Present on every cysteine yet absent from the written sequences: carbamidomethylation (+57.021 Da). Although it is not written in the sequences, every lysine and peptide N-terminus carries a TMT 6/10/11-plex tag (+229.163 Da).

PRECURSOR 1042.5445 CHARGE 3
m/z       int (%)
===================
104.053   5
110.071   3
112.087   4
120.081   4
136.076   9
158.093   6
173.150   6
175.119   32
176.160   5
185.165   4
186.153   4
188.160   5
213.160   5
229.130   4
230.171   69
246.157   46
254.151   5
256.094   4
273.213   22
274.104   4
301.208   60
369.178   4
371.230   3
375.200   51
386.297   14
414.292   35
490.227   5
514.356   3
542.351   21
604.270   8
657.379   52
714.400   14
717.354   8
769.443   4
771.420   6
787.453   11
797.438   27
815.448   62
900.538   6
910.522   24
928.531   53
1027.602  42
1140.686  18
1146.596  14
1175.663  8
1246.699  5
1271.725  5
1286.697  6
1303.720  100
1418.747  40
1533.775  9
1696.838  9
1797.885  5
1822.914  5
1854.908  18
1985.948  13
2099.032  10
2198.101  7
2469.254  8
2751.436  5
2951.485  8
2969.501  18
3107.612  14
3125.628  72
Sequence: AIQDGTIVLMGTYDDGATKLNDEAR
Posterior probability: 0.99
Other contenders: none found
Mods: only the fixed ones | Chemical formula: C128[13C]8H223N33[15N]2O46S | Observed mass: 3124.612 Da
Marked peaks:
  1303.72 y10
  3125.63 precursor
  230.17 intact tag
  815.45 b6
  301.21 b1
  928.53 b7
  657.38 b4
  375.20 y3
  246.16 y2
  1027.60 b8
  1418.75 y11
  414.29 b2
  175.12 y1
  797.44 b6-H2O
  910.52 b7-H2O
  273.21 a1
  542.35 b3
  1140.69 b9
  1854.91 y15
  714.40 b5
  386.30 a2
  1985.95 y16
  787.45 a6
  2099.03 y17
  1533.78 y12
  136.08 immonium Y
  1696.84 y13
  717.35 y6
  2469.25 y21
  1175.66 y8
  604.27 y5
  2198.10 y18
  158.09 y1-NH3
  900.54 a7
  1286.70 y10-NH3
  490.23 y4
  1797.89 y14
  1822.91 b15
  2751.44 b22
  104.05 immonium M
  213.16 int(IV)
  1271.73 b10
  1246.70 y9
  185.17 int(IV-CO)
  112.09 immonium R-NH3
  274.10 int(DGT)
  229.13 y2-NH3
  256.09 int(DGT-H2O)
  514.36 a3
  371.23 int(GTIV)

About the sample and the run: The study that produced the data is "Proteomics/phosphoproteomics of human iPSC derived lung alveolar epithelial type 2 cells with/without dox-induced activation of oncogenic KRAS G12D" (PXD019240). The sample was taken from Homo sapiens. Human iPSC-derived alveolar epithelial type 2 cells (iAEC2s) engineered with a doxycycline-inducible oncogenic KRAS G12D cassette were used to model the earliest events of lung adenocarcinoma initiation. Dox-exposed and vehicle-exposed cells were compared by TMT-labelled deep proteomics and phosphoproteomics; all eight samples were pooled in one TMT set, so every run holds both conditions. Sample details: strain: iPSC line with NKX2-1 GFP and SFTPC tdTomato reporters; material: iPSC-derived alveolar epithelial type 2 cells; genotype: doxycycline-inducible KRAS G12D in AAVS1; extract: whole proteome; tmt mix: doxycycline vs vehicle. Digestion of the proteins employed trypsin. The measurements were made on Q Exactive HF-X. The peak lists were processed by MaxQuant, which moves fragments of known charge to their 1+ m/z.